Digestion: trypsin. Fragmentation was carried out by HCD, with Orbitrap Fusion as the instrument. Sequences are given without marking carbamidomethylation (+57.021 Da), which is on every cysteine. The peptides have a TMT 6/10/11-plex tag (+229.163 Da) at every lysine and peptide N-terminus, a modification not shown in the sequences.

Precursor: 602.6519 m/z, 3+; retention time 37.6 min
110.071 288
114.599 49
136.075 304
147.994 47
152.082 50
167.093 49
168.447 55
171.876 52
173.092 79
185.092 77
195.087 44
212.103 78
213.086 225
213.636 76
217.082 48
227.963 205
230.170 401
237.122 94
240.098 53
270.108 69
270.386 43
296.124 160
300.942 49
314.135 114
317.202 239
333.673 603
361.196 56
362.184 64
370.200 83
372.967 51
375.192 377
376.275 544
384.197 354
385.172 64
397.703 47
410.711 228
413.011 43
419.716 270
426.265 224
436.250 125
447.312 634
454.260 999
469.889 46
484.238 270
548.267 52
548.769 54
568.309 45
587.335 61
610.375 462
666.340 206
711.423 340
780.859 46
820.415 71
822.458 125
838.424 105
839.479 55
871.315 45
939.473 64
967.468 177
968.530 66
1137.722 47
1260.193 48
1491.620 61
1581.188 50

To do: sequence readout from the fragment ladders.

For precursor m/z 602.6519 and charge 3+: neutral mass 1804.934 Da.

y-ion series, C-terminus onward, starting at 19.018 (water plus a proton):
y1 376.275: +357.257 = K(+229.16)
y2 447.312: +71.037 = A
y3 610.375: +163.063 = Y
y4 711.423: +101.048 = T
y5 839.479: +128.056 = Q
y6 968.530: +129.051 = E
Taking the last y ion from MH+ leaves 837.41 = an unassigned stretch

Starting from a proton (1.007), the b series reads from the N-terminus:
b1 317.202: +316.195 = S with the terminal +229.16
b2 454.260: +137.058 = H
b4 666.340: +212.080 = a gap, perhaps D + P
b6 838.424: +172.084 = a gap, perhaps A + T
b7 967.468: +129.044 = E

The steps fix SH<212.080><172.084>EQTYAK, where a mass stands for residues that they leave open.

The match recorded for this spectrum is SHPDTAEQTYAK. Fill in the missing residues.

212.080 = PD (calculated 212.080)
172.084 = TA (calculated 172.085)
Total: 1804.936 Da calculated, 1804.934 Da from the precursor.

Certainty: 0.99
Matched peaks: y1 at 376.275 | y2 at 447.312 | y3 at 610.375 | y4 at 711.423 | y5 at 839.479 | y6 at 968.530 | b1 at 317.202 | b2 at 454.260 | b4 at 666.340 | b4++ at 333.673 | b5++ at 384.197 | b6 at 838.424 | b6++ at 419.716 | b7 at 967.468 | b7++ at 484.238 | b8++ at 548.267 | y5-NH3 at 822.458 | b2-H2O at 436.250 | b5-H2O++ at 375.192 | b6-H2O at 820.415 | b6-H2O++ at 410.711 | a2 at 426.265 | a7 at 939.473 | int. TA at 173.092 | int. PD-CO at 185.092 | int. PD at 213.086 | int. DT at 217.082 | int. PDT-H2O at 296.124 | int. PDT at 314.135 | int. PDTA at 385.172 | H immonium at 110.071 | Y immonium at 136.075 | cleaved tag at 230.170 | b8++ 13C at 548.769